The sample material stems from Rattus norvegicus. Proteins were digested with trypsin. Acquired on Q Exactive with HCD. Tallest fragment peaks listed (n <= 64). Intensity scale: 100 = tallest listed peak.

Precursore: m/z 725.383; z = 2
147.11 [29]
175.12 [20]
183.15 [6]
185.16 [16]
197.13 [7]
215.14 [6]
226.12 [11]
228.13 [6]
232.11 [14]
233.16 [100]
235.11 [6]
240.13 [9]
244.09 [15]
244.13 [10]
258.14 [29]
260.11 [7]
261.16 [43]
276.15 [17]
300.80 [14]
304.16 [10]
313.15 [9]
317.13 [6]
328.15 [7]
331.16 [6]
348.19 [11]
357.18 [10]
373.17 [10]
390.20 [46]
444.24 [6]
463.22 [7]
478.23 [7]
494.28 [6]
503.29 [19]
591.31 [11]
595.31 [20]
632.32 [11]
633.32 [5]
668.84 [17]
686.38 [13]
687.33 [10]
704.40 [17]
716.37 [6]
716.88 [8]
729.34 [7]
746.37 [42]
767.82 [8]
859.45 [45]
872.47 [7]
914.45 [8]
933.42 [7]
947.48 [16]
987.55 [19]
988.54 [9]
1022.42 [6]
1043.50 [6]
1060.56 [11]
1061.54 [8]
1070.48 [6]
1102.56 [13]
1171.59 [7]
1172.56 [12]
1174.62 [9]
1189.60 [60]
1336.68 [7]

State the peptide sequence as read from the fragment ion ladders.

The neutral mass is 1448.751 Da for the 2+ precursor at m/z 725.383.

y series, C-terminal end first, starting from the mass of water plus a proton (19.018):
y1 147.11: +128.09 = K
y2 276.15: +129.04 = E
y3 390.20: +114.05 = N
y4 503.29: +113.09 = L/I
y5 632.32: +129.03 = E
y6 746.37: +114.05 = N
y7 859.45: +113.08 = L/I
y8 987.55: +128.10 = K
y9 1102.56: +115.01 = D
y10 1189.60: +87.04 = S
y11 1336.68: +147.08 = F
The whole peptide (MH+) lies 113.08 above the last y ion, matching L/I

For the b series, read from the N-terminus and start from a proton (1.007):
b2 261.16: +260.15 = maybe F + L/I; order not shown
b3 348.19: +87.03 = S
b4 463.22: +115.03 = D
b5 591.31: +128.09 = K
b6 704.40: +113.09 = L/I
b8 947.48: +243.08 = maybe D + Q, or E + N; order not shown
b9 1060.56: +113.08 = L/I
b10 1174.62: +114.06 = N
From the end of the b ladder to the whole peptide (MH+, less water): 257.13 = maybe A + W, or E + K; order not shown

The matching peptide is LFSDKLNEINEK; 1448.751 Da is its calculated mass. These steps cannot tell L from I.

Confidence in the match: very high
Fragment ions:
ion	m/z
y(1)	147.11
internal LN	228.13
a(2)	233.16
internal FS	235.11
internal NE	244.09
internal DK	244.13
y(2)-H2O	258.14
b(2)	261.16
y(2)	276.15
internal SDK-H2O	313.15
internal SDK	331.16
b(3)	348.19
internal LNE	357.18
y(3)-NH3	373.17
y(3)	390.20
internal SDKL	444.24
b(4)	463.22
internal FSDK	478.23
y(8)++	494.28
y(4)	503.29
b(5)	591.31
y(10)++	595.31
y(5)	632.32
y(11)++	668.84
b(6)-H2O	686.38
b(6)	704.40
precursor-H2O++	716.37
precursor-NH3++	716.88
y(6)-NH3	729.34
y(6)	746.37
y(7)	859.45
b(8)	947.48
y(8)	987.55
b(9)	1060.56
y(9)	1102.56
y(10)-H2O	1171.59
y(10)-NH3	1172.56
b(10)	1174.62
y(10)	1189.60
y(11)	1336.68